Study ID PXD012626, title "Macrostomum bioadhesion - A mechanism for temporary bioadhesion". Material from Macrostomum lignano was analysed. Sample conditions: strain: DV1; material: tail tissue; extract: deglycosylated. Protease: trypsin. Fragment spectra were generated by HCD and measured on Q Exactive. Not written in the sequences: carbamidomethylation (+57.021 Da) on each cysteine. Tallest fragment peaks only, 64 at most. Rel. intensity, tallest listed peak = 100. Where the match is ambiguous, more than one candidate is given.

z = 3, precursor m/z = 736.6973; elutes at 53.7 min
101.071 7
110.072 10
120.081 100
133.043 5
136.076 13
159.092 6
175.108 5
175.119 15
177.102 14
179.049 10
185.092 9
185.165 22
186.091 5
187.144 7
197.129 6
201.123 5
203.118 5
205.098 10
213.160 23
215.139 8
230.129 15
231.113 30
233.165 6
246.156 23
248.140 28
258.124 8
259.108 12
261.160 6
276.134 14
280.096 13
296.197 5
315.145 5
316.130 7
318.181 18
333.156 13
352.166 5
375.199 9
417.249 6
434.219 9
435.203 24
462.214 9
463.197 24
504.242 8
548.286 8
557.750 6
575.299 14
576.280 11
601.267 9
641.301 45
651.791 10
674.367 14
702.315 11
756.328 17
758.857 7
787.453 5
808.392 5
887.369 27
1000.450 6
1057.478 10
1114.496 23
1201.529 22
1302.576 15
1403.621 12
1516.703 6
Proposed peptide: QFGFIVLTTSGGIMDHEEAR (near certain)
Modified residues: none | Precursor mass error: +0.9 ppm | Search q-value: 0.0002 | Order not fixed by the main ion series: Q1-F2, F4-I5
Matched peaks: 101.071 [a1] | 110.072 [imm(H)] | 120.081 [imm(F)] | 175.119 [y1] | 177.102 [FG-CO internal] | 185.165 [IV-CO internal] | 187.144 [LT-CO internal] | 197.129 [LT-H2O internal] | 205.098 [FG internal] | 213.160 [IV internal] | 215.139 [LT internal] | 233.165 [FI-CO internal] | 246.156 [y2] | 248.140 [a2] | 258.124 [b2-H2O] | 259.108 [b2-NH3] | 261.160 [FI internal] | 276.134 [b2] | 315.145 [b3-H2O] | 316.130 [b3-NH3] | 318.181 [GFI internal] | 333.156 [b3] | 352.166 [FGF internal] | 375.199 [y3] | 417.249 [GFIV internal] | 462.214 [b4-H2O] | 463.197 [b4-NH3] | 504.242 [y4] | 557.750 [y10++] | 575.299 [b5-H2O] | 576.280 [b5-NH3] | 601.267 [y11++] | 641.301 [y5] | 651.791 [y12++] | 674.367 [b6-H2O] | 702.315 [y13++] | 756.328 [y6] | 758.857 [y14++] | 787.453 [b7-H2O] | 808.392 [y15++] | 887.369 [y7] | 1000.450 [y8] | 1057.478 [y9] | 1114.496 [y10] | 1201.529 [y11] | 1302.576 [y12] | 1403.621 [y13] | 1516.703 [y14]